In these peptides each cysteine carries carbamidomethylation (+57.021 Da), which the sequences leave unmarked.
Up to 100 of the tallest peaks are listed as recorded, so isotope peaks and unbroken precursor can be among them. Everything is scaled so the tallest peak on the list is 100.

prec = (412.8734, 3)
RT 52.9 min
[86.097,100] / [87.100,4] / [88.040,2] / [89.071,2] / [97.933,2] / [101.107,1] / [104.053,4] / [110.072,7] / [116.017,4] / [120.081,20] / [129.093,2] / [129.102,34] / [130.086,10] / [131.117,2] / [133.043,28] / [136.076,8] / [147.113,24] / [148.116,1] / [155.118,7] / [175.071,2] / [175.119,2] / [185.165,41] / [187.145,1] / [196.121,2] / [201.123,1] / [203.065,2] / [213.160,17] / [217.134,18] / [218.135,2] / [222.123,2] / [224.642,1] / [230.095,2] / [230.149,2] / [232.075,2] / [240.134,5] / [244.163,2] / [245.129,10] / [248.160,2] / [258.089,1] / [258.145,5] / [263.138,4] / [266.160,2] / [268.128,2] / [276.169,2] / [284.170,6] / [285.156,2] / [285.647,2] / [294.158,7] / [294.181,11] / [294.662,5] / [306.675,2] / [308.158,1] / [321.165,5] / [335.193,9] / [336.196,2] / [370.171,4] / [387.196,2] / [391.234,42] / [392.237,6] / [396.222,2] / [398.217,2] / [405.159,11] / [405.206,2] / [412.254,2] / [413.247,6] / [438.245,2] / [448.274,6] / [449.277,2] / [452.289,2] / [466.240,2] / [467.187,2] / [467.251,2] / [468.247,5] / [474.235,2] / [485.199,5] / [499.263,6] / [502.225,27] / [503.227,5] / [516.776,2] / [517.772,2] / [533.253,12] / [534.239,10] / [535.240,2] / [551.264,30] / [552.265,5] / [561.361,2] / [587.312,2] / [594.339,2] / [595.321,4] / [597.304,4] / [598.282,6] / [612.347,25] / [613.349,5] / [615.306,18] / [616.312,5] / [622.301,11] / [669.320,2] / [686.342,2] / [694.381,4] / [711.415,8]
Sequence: DSKGNLACPFK [confident]
Mods: only the fixed ones
Elemental formula: C53H85N15O17S
Monoisotopic mass: 1235.5969 Da
Error: +1.2 ppm
Bonds covered: 7 of 10
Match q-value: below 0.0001
Taxon: Nematostella vectensis
Measured neutral mass: 1235.598 Da
Fragment assignments: 86.097 is imm(L/I), 87.100 is imm(L/I) M+1, 88.040 is a1, 101.107 is imm(K), 120.081 is imm(F), 129.102 is y1-H2O, 130.086 is y1-NH3, 133.043 is imm(C(cam)), 147.113 is y1, 148.116 is y1 M+1, 175.071 is a2, 196.121 is y3²⁺, 203.065 is b2, 217.134 is int(PF-CO), 218.135 is int(PF-CO) M+1, 230.095 is int(CP-CO), 232.075 is int(AC), 245.129 is int(PF), 258.089 is int(CP), 276.169 is y2-H2O, 285.156 is int(GNL), 294.181 is y2, 308.158 is b6²⁺, 370.171 is b4-H2O, 387.196 is int(SKGN), 391.234 is y3, 392.237 is y3 M+1, 405.159 is int(CPF), 485.199 is b5-NH3, 502.225 is b5, 503.227 is b5 M+1, 517.772 is y9²⁺, 533.253 is y4-H2O, 534.239 is y4-NH3, 535.240 is y4-NH3 M+1, 551.264 is y4, 552.265 is y4 M+1, 587.312 is a6, 597.304 is b6-H2O, 598.282 is b6-NH3, 615.306 is b6, 616.312 is b6 M+1, 622.301 is y5, 669.320 is b7-NH3, 686.342 is b7

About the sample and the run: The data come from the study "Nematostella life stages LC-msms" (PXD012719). The sample originates from Nematostella vectensis. Digested with trypsin. Mass spectrometer: Q Exactive. Fragmentation method: HCD.